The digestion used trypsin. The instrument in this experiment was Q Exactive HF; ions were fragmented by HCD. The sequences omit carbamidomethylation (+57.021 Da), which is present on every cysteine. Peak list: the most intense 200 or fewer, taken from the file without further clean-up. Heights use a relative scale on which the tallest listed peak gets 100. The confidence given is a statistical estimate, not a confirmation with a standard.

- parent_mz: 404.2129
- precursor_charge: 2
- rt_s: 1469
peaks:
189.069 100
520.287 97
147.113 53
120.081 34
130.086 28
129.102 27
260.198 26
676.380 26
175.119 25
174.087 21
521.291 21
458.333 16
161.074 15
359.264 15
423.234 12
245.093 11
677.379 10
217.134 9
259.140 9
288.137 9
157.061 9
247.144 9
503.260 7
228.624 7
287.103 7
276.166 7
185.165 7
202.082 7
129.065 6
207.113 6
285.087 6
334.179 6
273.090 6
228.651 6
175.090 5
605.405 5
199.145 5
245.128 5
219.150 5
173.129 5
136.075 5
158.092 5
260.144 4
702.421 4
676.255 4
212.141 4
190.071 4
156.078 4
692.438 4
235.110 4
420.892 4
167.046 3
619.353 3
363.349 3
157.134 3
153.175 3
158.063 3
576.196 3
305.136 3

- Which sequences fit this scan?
  MGVPFTR
P(correct): 99%
Next best: none

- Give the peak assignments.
  imm(F) at 120.08, y1-NH3 at 158.09, a2 at 161.07, y1 at 175.12, b2 at 189.07, b2 M+1 at 190.07, int(PF-CO) at 217.13, int(PF) at 245.13, y2-NH3 at 259.14, y2 at 276.17, b3 at 288.14, y3 at 423.23, y4-NH3 at 503.26, y4 at 520.29, y4 M+1 at 521.29, y5 at 619.35, y6 at 676.38, y6 M+1 at 677.38
Probably co-isolated: NSFVVIK (2+, m/z 403.74): y1 at 147.11, b2 at 202.08, y2 at 260.20, y3 at 359.26, y4 at 458.33, y5 at 605.41, y6 at 692.44